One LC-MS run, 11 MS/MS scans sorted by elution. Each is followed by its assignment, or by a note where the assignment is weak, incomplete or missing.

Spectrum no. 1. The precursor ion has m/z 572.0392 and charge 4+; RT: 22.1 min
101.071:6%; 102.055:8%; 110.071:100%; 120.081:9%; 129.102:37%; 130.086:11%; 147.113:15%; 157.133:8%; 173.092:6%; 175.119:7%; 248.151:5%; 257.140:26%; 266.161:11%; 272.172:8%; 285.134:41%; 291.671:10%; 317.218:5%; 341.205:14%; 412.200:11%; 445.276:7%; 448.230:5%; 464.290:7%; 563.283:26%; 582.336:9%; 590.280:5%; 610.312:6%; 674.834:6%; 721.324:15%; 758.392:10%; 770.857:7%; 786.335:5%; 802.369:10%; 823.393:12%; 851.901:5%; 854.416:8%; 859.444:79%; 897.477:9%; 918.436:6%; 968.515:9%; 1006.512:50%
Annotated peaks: imm(H) 110.071, y1-H2O 129.102, y1 147.113, y6²⁺ 341.205, b7 823.393, b7²⁺ 412.200, y1-NH3 130.086, b2 266.161, b14²⁺ 802.369, y5²⁺ 291.671, y8 897.477, y5 582.336, y9 968.515, imm(E) 102.055, y4 445.276, imm(Q) 101.071, y11²⁺ 610.312, internal-AT 173.092, y12²⁺ 674.834, b15²⁺ 851.901, b10²⁺ 590.280, y3 317.218, b2-H2O 248.151
Best match: HKALEEDIENHATDVHQAVK with an M+1 precursor (firm, 99%)
Share of listed intensity explained: 50%
Measured neutral mass: 2284.128 Da (M+1 peak)

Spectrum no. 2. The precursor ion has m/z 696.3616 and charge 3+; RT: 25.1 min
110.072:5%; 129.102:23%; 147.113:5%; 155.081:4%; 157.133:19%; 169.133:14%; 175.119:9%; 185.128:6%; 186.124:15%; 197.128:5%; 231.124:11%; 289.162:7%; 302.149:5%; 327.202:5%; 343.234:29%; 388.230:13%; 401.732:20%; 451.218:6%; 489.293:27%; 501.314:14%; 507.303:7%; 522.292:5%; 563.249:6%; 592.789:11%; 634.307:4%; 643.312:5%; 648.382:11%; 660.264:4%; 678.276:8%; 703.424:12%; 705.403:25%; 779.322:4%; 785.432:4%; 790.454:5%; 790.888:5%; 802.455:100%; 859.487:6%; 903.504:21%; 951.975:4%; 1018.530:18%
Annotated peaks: y7 802.455, b5-H2O 489.293, y6 705.403, y8 903.504, y7²⁺ 401.732, a2 157.133, y9 1018.530, internal-GK 186.124, internal-PV-CO 169.133, y4 501.314, y3 388.230, b7 703.424, y5 648.382, b11²⁺ 592.789, y1 175.119, internal-PVSC(triox)KD 678.276, y2 289.162, b5 507.303, internal-PVSC(triox)K 563.249, b2 185.128, imm(H) 110.072, b12²⁺ 643.312, y14²⁺ 790.888, internal-IVN 327.202, internal-PV 197.128, b8 790.454, internal-PGF 302.149, y7-NH3 785.432, y17²⁺ 951.975, internal-PG 155.081, b12-H2O²⁺ 634.307
Best match: ALGKHPVSC(triox)KDTPGFIVNR (good, 85%)
Share of listed intensity explained: 82%
Measured neutral mass: 2086.063 Da

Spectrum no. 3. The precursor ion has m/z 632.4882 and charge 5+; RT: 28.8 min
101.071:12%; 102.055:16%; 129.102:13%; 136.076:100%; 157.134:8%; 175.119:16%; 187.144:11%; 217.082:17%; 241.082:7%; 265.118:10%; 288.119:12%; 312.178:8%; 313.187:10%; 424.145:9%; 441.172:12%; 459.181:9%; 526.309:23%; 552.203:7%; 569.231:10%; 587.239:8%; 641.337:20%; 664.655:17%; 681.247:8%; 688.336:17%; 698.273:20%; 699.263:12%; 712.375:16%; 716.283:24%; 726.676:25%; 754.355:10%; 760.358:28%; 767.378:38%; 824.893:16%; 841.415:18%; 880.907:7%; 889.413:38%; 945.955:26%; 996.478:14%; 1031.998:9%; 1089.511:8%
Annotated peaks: imm(Y) 136.076, y15²⁺ 889.413, y13²⁺ 767.378, y20³⁺ 760.358, y16²⁺ 945.955, y19³⁺ 726.676, b7 716.283, y4 526.309, y5 641.337, b7-H2O 698.273, y7 841.415, y17³⁺ 664.655, y18³⁺ 688.336, internal-TD 217.082, imm(E) 102.055, y1 175.119, y6 712.375, y14²⁺ 824.893, y17²⁺ 996.478, b7-NH3 699.263, b5-H2O 441.172, internal-TDA 288.119, a1 101.071, b6-H2O 569.231, internal-YT 265.118, b5 459.181, y18²⁺ 1031.998, y2 312.178, b6 587.239, y19²⁺ 1089.511, y15-NH3²⁺ 880.907
Best match: QDGGTQEYTDATLEDHRGDVQEADTLHR with an M+1 precursor (firm, 99%)
Share of listed intensity explained: 88%
Measured neutral mass: 3157.405 Da (M+1 peak)

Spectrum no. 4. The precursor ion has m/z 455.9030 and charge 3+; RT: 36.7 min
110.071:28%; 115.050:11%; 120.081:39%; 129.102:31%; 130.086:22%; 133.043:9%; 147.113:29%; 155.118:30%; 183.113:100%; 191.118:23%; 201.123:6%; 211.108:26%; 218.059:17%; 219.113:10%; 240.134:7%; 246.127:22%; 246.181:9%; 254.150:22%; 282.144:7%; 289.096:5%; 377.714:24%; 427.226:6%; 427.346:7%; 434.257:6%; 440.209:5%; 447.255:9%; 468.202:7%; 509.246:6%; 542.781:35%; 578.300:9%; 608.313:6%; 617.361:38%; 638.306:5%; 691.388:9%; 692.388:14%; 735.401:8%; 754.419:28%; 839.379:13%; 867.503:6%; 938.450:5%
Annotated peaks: a2 183.113, y6 617.361, y10²⁺ 542.781, y1-H2O 129.102, y1 147.113, imm(H) 110.071, y7 754.419, b2 211.108, y7²⁺ 377.714, a3 254.150, y1-NH3 130.086, internal-GC(cam) 218.059, imm(C(cam)) 133.043, y11²⁺ 578.300, y2 246.181, y4 447.255, internal-GC(cam)IH 468.202, b3 282.144, y8 867.503, y8²⁺ 434.257, internal-LS 201.123, internal-AGC(cam) 289.096
Best match: D(-h2o)LAGC(cam)IHGLSNVK (good, 90%)
Share of listed intensity explained: 68%
Measured neutral mass: 1364.687 Da

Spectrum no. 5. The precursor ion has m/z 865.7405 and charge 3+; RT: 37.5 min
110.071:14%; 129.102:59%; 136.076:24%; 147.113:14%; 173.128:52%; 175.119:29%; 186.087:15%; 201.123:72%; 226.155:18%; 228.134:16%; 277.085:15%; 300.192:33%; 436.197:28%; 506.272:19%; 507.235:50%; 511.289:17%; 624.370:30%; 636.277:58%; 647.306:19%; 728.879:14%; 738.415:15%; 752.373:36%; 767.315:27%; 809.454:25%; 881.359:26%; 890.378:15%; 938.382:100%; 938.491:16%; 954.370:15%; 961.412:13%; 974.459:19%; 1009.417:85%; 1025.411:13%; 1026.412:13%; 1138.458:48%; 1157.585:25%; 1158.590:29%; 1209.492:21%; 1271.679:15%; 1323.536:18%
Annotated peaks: y8 938.382, y9 1009.417, b2 201.123, y5 636.277, a2 173.128, y4 507.235, y10 1138.458, b3 300.192, internal-PKGVEI 624.370, y1 175.119, b11+i 1158.590, y3 436.197, y6 767.315, y7 881.359, b11 1157.585, y11 1209.492, b6 647.306, y12 1323.536, internal-PK 226.155, internal-PKGVE 511.289, internal-IN 228.134, internal-NA 186.087, internal-M(ox)E 277.085
Best match: SLVM(ox)EAPKGVEINAEAGNMEATC(cam)R with an M+2 precursor (good, 95%)
Share of listed intensity explained: 71%
Measured neutral mass: 2594.200 Da (M+2 peak)

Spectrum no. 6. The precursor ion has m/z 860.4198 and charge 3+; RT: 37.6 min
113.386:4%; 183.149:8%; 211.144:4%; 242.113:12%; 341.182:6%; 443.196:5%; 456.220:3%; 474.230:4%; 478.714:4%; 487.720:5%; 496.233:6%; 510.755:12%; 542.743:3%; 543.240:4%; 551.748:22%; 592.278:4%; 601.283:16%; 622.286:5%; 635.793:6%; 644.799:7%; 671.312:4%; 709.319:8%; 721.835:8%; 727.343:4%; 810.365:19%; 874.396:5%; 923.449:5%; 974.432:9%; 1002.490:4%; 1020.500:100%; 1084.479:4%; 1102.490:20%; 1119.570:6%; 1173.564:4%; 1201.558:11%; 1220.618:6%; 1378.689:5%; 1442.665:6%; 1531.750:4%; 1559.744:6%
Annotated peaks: y9 1020.500, b9²⁺ 551.748, b9 1102.490, y7 810.365, b10²⁺ 601.283, y9²⁺ 510.755, b10 1201.558, b8 974.432, b13-H2O²⁺ 721.835, internal-PI-CO 183.149, y6 709.319, b11²⁺ 644.799, y11 1220.618, b13-H2O 1442.665, b11-H2O²⁺ 635.793, b14 1559.744, y10 1119.570, b7-H2O²⁺ 443.196, y5 622.286, y8 923.449, b8²⁺ 487.720, y13 1378.689, b8-H2O²⁺ 478.714, b4 474.230, b10-H2O²⁺ 592.278, internal-PI 211.144, a14 1531.750, a10 1173.564, b9-NH3²⁺ 543.240, y9-H2O 1002.490, b9-H2O 1084.479, b12-H2O²⁺ 671.312, b9-H2O²⁺ 542.743, b4-H2O 456.220
Best match: ETSRPNW(diox)AQVSATVPITSC(cam)SVEK (good, 85%)
Share of listed intensity explained: 90%
Measured neutral mass: 2578.238 Da

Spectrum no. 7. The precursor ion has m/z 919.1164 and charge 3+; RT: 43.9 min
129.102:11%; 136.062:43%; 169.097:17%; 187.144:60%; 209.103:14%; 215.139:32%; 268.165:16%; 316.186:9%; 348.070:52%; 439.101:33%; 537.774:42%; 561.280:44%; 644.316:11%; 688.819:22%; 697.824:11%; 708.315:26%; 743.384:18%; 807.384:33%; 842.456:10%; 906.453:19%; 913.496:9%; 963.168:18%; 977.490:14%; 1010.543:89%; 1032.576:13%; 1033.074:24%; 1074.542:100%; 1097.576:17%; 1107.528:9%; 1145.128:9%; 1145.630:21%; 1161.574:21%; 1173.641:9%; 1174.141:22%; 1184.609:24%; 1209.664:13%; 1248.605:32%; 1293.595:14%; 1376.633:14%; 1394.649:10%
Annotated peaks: y10 1074.542, y10-CH4SO 1010.543, a2 187.144, y5 561.280, y10²⁺ 537.774, y7 807.384, b2 215.139, y12 1248.605, y6 708.315, y12-CH4SO 1184.609, b12-H2O²⁺ 688.819, y11 1161.574, y8 906.453, y7-CH4SO 743.384, internal-PA 169.097, y11-CH4SO 1097.576, internal-PAV 268.165, b12-H2O 1376.633, b11 1293.595, y9 977.490, b12²⁺ 697.824, y6-CH4SO 644.316, b12 1394.649, y8-CH4SO 842.456, b3 316.186, b9 1107.528, y9-CH4SO 913.496
Best match: TITSQW(kyn)KEEDATLSSPAVVM(ox)PTMGR (fair, 80%)
Measured neutral mass: 2754.327 Da

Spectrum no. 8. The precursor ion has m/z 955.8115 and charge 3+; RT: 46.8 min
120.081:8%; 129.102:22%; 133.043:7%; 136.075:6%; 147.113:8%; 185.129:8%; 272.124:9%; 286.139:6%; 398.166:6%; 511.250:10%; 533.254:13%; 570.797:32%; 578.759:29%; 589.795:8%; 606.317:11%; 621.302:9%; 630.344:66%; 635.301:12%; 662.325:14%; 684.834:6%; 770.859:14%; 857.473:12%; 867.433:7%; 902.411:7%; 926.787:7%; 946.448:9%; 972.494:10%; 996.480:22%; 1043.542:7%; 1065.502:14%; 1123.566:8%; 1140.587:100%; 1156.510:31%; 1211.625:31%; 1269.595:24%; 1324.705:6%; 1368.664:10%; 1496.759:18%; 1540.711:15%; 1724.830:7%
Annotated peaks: y10 1140.587, y5 630.344, y10²⁺ 570.797, y11 1211.625, b10 1156.510, b10²⁺ 578.759, b11 1269.595, y1-H2O 129.102, b9 996.480, y14 1496.759, b14 1540.711, b14²⁺ 770.859, y7 857.473, b11²⁺ 635.301, y11²⁺ 606.317, y8 972.494, b12 1368.664, internal-PADNI 511.250, internal-VGD 272.124, y1 147.113, y10-NH3 1123.566, b2 185.129, y9 1043.542, b16 1724.830, b8 867.433, imm(C(cam)) 133.043, b12²⁺ 684.834, internal-PADN 398.166, y12 1324.705, internal-GDI 286.139
Best match: LALVHDM(ox)AEC(cam)IVGDIAPADNIPKEEK with an M+1 precursor (firm, 98%)
Share of listed intensity explained: 86%
Measured neutral mass: 2864.413 Da (M+1 peak)

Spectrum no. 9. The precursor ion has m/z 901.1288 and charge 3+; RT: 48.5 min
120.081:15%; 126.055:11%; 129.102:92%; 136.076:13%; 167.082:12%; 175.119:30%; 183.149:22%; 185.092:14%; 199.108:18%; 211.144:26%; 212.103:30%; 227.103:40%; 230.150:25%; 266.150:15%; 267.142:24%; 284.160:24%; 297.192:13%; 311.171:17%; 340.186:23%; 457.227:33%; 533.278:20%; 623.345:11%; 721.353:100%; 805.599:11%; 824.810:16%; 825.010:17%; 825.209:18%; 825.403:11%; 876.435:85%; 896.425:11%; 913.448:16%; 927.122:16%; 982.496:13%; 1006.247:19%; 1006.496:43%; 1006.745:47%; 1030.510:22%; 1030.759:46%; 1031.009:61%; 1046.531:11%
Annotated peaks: y14²⁺ 721.353, y17²⁺ 876.435, y8²⁺ 457.227, y1 175.119, b2 211.144, y4²⁺ 267.142, b3 340.186, a2 183.149, y4 533.278, internal-PNV 311.171, y8 913.448, internal-APP 266.150, internal-PAK 297.192, y8-NH3 896.425
Best match: IPEPESPAKPNVPTASTAPPADSRDR with an M+1 precursor (good, 90%)
Share of listed intensity explained: 40%
Measured neutral mass: 2700.365 Da (M+1 peak)

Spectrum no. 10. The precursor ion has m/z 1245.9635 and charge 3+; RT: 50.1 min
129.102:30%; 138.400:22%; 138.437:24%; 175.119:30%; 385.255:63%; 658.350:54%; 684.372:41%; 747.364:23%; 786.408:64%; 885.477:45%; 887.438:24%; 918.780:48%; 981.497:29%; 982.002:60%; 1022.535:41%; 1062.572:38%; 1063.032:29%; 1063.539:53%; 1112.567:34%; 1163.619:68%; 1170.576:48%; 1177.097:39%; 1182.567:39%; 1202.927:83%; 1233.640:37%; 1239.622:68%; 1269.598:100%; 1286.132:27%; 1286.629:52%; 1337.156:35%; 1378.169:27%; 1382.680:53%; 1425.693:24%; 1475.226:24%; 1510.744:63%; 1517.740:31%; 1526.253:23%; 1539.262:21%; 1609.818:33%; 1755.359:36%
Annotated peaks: y11 1269.598, parent-NH3³⁺ 1239.622, b10 1163.619, y7 786.408, y13 1510.744, y3 385.255, b18²⁺+i 982.002, y6 658.350, b19²⁺+i 1063.539, y12 1382.680, y23²⁺+i 1286.629, y8 885.477, y9 1022.535, b6 684.372, y10 1182.567, b9 1062.572, b20²⁺ 1112.567, y14 1609.818, y1 175.119, b19²⁺ 1063.032, b18²⁺ 981.497, y23²⁺ 1286.132, y13-NH3²⁺ 747.364
Best match: KPPVFDQHLTPVTVSEGEYVQLSC(cam)HVQGSEPIR with an M+2 precursor (fair, 70%) or KPPVFDQHLTPVTVSEGEYVQ(deam)LSC(cam)HVQGSEPIR with an M+1 precursor (speculative, 15%)
Measured neutral mass: 3734.869 Da (M+2 peak)

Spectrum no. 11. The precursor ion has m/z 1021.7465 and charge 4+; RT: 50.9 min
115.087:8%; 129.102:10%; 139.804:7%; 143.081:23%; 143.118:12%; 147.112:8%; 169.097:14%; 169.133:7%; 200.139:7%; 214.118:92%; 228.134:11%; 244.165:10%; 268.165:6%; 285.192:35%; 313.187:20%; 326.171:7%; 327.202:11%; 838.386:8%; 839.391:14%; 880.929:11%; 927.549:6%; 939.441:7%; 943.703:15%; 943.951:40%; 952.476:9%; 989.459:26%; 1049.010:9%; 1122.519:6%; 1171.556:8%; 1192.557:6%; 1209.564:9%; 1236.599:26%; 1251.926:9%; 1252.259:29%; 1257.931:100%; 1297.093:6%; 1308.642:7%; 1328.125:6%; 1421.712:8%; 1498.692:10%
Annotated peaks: y32³⁺ 1257.931, b3 214.118, a4 285.192, b2 143.081, b4 313.187, y7 839.391, internal-VQ 228.134, y1-H2O 129.102, y8 952.476, y18²⁺ 1049.010, y1 147.112, a2 115.087, internal-VQ-CO 200.139, internal-PVE 326.171, y11 1308.642, y30³⁺ 1192.557, internal-AVP 268.165, y23²⁺ 1328.125
Best match: AAAVPVEFQEHHLSEVQN(deam)MASEEKLEQVLSSM(ox)KENK (tentative, 60%) or AAAVPVEFQEHHLSEVQ(deam)NMASEEKLEQVLSSM(ox)KENK (speculative, 20%)
Measured neutral mass: 4082.957 Da

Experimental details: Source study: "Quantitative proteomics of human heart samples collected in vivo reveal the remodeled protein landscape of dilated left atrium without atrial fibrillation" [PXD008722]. Sample origin: Homo sapiens. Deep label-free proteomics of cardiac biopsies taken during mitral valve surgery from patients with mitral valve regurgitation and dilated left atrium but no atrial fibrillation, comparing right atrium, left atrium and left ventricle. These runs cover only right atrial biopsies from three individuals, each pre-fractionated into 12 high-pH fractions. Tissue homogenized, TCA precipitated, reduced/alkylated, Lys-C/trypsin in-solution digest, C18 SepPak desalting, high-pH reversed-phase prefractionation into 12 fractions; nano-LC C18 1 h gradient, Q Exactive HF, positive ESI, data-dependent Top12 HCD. Recorded for this sample: material: right atrium biopsy; clinical group: mitral valve regurgitation; fraction: 9. The proteins were cleaved with trypsin. The data were collected using HCD fragmentation.